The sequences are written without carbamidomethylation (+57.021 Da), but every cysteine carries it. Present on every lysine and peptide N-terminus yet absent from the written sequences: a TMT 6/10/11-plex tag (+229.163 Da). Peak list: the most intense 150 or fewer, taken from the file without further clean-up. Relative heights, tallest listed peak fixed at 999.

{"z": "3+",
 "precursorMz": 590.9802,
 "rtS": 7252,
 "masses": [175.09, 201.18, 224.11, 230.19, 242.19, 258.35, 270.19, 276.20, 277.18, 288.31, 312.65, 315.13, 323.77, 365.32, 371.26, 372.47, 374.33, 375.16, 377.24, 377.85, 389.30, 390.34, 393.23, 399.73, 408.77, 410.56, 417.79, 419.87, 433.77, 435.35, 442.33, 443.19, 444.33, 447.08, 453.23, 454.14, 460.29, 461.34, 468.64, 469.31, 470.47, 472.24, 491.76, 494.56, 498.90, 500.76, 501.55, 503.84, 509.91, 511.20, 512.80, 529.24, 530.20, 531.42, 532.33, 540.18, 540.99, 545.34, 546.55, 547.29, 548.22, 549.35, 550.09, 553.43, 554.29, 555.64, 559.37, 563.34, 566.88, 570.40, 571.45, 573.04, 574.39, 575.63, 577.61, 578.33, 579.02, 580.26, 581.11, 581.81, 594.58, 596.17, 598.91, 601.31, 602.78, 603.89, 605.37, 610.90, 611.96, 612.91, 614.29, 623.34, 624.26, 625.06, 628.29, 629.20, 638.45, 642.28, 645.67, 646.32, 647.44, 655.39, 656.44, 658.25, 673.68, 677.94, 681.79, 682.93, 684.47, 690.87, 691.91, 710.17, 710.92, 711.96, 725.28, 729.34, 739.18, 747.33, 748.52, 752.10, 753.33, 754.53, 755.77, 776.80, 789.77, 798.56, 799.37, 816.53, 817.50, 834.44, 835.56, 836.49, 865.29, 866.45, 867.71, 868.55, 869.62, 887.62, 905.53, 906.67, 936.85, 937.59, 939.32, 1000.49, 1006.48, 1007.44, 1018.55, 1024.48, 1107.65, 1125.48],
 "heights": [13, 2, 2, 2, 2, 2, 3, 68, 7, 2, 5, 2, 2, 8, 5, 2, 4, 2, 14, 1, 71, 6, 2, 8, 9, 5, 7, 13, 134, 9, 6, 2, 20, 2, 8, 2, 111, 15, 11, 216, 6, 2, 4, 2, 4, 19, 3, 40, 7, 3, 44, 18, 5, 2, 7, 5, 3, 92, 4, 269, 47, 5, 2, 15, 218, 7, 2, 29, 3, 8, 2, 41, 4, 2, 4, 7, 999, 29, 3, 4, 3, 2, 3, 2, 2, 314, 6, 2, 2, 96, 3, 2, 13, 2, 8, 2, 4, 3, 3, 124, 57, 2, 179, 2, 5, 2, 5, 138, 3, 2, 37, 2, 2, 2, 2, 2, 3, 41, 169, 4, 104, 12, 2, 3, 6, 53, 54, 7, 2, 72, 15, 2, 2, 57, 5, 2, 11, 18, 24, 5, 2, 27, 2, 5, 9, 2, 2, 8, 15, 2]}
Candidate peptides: {"YCAEIASTVSALTR": "99%"}
Precursor mass error: +0.2 ppm
Matched intensity: 61%
Source protein: Ribosomal protein L32 (PAPYR_203, A0ABQ8UV44)
Organism: Paratrimastix pyriformis
Precursor neutral mass: 1769.919 Da
Order not shown by the fragments: Y1-E4
What each peak is: 276.20 (y(2)); 389.30 (y(3)); 460.29 (y(4)); 547.29 (y(5)); 646.32 (y(6)); 747.33 (y(7)); 834.44 (y(8)); 905.53 (y(9)); 753.33 (b(4)); 866.45 (b(5)); 433.77 (b(5) 2+); 937.59 (b(6)); 469.31 (b(6) 2+); 512.80 (b(7) 2+); 563.34 (b(8) 2+); 612.91 (b(9) 2+); 656.44 (b(10) 2+); 691.91 (b(11) 2+); 748.52 (b(12) 2+); 799.37 (b(13) 2+); 444.33 (y(9)-H2O 2+); 503.84 (b(7)-H2O 2+); 554.29 (b(8)-H2O 2+); 603.89 (b(9)-H2O 2+); 682.93 (b(11)-H2O 2+); 390.34 (y(3) isotope); 461.34 (y(4) isotope); 548.22 (y(5) isotope); 754.53 (b(4) isotope); 835.56 (y(8) isotope); 906.67 (y(9) isotope)

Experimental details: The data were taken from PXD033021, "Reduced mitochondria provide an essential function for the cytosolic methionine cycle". Sample origin: Paratrimastix pyriformis. Experimental condition: material: cells; tmt channels: differential centrifugation subcellular fractions (LOPIT). The enzyme used for digestion was trypsin. The instrument in this experiment was Orbitrap Fusion; ions were fragmented by CID. The fragment scans are low resolution (about ±0.5 m/z).